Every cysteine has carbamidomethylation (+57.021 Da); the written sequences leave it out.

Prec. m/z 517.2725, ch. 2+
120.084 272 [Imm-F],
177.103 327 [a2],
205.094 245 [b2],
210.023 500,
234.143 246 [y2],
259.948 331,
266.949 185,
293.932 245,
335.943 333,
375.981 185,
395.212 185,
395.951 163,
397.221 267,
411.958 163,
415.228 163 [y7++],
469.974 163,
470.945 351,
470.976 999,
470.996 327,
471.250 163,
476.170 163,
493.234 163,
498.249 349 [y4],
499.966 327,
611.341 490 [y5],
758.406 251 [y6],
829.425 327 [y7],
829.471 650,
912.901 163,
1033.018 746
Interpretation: GFAFITYSK (firm, 99%)
Mods: none
Precursor mass error: +2.3 ppm

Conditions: Protease for the digest: trypsin.